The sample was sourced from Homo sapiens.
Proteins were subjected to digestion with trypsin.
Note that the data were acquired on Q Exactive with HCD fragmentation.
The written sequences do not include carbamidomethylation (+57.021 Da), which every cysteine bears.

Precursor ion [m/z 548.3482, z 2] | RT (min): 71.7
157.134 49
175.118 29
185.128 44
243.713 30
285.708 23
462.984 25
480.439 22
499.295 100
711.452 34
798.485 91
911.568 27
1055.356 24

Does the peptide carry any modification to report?
Nope.

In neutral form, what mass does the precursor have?
A neutral mass of 1094.682 Da follows from (m/z − 1.00728) × 2.

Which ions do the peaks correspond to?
{"y(1) +R": 175.118, "y(4) +PVQ": 499.295, "y(6) +LV": 711.452, "y(7) +S": 798.485, "y(8) +L": 911.568, "b(2) +AL": 185.128, "a(2)": 157.134}

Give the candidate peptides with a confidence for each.
ALLSLVPVQR
Conf.: confident
Could also be: none

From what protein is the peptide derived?
Band 3 anion transport protein (SLC4A1, P02730), residues 331 to 340.

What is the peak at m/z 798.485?
m/z 798.485 represents y(7), namely the last 7 residues (SLVPVQR), charge 1+.